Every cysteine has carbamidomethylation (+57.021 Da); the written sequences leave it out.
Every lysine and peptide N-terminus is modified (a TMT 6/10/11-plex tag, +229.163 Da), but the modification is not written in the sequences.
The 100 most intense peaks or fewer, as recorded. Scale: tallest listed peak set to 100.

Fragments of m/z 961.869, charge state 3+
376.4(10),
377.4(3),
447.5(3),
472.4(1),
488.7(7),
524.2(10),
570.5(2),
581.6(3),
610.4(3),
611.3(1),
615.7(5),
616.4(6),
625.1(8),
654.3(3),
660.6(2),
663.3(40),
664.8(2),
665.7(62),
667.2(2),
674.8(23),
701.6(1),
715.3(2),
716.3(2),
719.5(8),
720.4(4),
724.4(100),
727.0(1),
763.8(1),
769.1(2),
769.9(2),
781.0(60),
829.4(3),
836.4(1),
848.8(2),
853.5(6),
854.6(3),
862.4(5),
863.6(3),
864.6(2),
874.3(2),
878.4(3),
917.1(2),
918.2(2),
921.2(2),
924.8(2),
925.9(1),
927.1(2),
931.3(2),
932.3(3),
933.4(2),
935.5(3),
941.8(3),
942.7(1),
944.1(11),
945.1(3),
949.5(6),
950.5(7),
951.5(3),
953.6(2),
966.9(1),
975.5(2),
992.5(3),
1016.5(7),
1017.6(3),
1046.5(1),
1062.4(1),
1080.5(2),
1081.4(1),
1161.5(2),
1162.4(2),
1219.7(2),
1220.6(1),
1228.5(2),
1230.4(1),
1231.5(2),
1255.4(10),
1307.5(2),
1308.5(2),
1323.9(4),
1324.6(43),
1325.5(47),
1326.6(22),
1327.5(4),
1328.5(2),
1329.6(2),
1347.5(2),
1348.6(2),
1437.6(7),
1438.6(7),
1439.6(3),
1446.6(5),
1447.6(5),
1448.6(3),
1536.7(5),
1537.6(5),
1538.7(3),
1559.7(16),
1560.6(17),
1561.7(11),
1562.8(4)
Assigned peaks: y1 (376.4) | y1 M+1 (377.4) | b8^2 (524.2) | y3 (610.4) | y9^2 (663.3) | b11-H2O^2 (665.7) | b11^2 (674.8) | y10^2 (719.5) | y11^2 (769.1) | b6 (862.4) | y6-NH3 (949.5) | y7 (1080.5) | y7 M+1 (1081.4) | y20-NH3^2 (1255.4) | y9 (1324.6) | b11 (1347.5) | b11 M+1 (1348.6) | y10 (1437.6) | y10 M+1 (1438.6) | b12 (1446.6) | b12 M+1 (1447.6) | y11 (1536.7) | y11 M+1 (1537.6) | b13 (1559.7) | b13 M+1 (1560.6)
Likeliest peptide: GALVYELADSVVIPFNIQDYAK
Conf.: confident
PTMs: only the fixed ones; Molecular formula: C129[13C]8H213N27[15N]2O38; Theoretical neutral mass: 2882.5835 Da; Explained intensity: 41%; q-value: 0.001; Species: Mus musculus; Observed mass: 2882.585 Da; Order not shown by the fragments: G1-E6, L7-A8, D9-V11, P14-F15, N16-D19, Y20-A21

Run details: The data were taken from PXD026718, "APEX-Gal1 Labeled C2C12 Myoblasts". This one is from Mus musculus. Sample details: strain: C2C12; material: myoblast cells; treatment: APEX-galectin-1 proximity labeling; extract: streptavidin enrichment of biotinylated proteins. Peptides were generated by digestion with trypsin. The instrument was Orbitrap Fusion, and the fragmentation method was CID. Fragment tolerance: 0.5 m/z.